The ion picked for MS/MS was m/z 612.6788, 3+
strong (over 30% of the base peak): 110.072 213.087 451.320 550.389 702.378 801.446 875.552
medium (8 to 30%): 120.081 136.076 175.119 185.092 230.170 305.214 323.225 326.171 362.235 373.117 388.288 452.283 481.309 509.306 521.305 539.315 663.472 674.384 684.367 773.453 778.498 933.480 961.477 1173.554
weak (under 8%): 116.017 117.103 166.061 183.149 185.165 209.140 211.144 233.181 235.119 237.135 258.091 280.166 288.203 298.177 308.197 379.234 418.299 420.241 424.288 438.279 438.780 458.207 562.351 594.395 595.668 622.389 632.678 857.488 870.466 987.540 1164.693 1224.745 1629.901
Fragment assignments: 451.320 is y1, 550.389 is y2, 663.472 is y3, 778.498 is y4, 875.552 is y5, 438.279 is y5++, 452.283 is b1, 539.315 is b2, 702.378 is b3, 801.446 is b4, 961.477 is b5, 1173.554 is b7, 521.305 is b2-H2O, 684.367 is b3-H2O, 424.288 is a1, 674.384 is a3, 773.453 is a4, 933.480 is a5, 185.092 is internal PD-CO, 213.087 is internal PD, 258.091 is internal C[Carbamidomethyl]P, 326.171 is internal PDL, 373.117 is internal C[Carbamidomethyl]PD, 120.081 is imm(F), 136.076 is imm(Y), 305.214 is tag ion, 438.780 is y5++ M+1
Proposed peptides:
- [TMTpro]-FSYVC[Carbamidomethyl]PDLVK[TMTpro] | 0.99
Modifications: a TMTpro tag on the N-terminus, carbamidomethylation on C5 and a TMTpro tag on K10 | Chemical formula: C73[13C]14H136N14[15N]4O22S | Mass error: -0.1 ppm | Intensity explained: 73% | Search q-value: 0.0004 | Protein match: Actin-related protein 3 (ACTR3, A0A9F2MWG5) | Protein positions: 231-240 | Organism: Python bivittatus | Stretches of unproven order: none

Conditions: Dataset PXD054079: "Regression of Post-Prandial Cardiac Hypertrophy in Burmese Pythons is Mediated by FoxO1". Sample: Python bivittatus. The sample: material: heart ventricle tissue; mixed: pooled feeding timepoints (TMT multiplex). Proteins were cut into peptides with trypsin. Instrument = Q Exactive HF-X. Fragment m/z values are singly charged equivalents where a charge could be assigned, and as recorded otherwise.